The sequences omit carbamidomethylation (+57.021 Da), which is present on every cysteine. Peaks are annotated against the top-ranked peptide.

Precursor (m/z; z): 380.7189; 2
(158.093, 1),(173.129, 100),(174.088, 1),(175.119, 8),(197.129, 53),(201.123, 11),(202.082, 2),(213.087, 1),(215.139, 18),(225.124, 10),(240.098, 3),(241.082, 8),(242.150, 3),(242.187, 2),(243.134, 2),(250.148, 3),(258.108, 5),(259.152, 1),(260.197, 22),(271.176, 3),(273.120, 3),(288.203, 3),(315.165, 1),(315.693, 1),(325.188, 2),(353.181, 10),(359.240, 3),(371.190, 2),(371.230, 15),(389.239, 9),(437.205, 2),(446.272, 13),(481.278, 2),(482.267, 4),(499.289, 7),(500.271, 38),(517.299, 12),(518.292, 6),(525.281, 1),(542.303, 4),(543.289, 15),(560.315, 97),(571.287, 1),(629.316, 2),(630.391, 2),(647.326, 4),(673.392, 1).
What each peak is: 175.119 y1, 288.203 y2, 359.240 y3, 446.272 y4, 560.315 y5, 673.392 y6, 201.123 b2, 315.165 b3, 158.093 y1-NH3, 271.176 y2-NH3, 542.303 y5-H2O, 543.289 y5-NH3, 173.129 a2, 174.088 int. NS-CO, 202.082 int. NS, 273.120 int. NSA
Best hit: SINSALR, very strong
Theoretical neutral mass: 759.4239 Da; Precursor mass error: -0.9 ppm; Share of listed intensity explained: 51%; Cleavages seen: 6 of 6; Protein: Isocitrate dehydrogenase [NADP] (icd, O67480); Residues: 123-129; Taxon: Aquifex aeolicus; Residues the ladder does not order: none

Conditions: The material is from Aquifex aeolicus. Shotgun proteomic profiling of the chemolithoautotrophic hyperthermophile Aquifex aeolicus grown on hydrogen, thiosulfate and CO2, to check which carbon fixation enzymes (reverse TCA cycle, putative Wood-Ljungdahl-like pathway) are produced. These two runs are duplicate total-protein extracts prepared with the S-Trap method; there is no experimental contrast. Conditions of this sample: strain: VF5; material: cells; medium: SME mineral medium with thiosulfate under H2/CO2; time: late exponential phase; extract: total protein extract (5% SDS), S-Trap digestion. Cleaved with trypsin. Acquisition details: instrument Q Exactive, fragmentation HCD.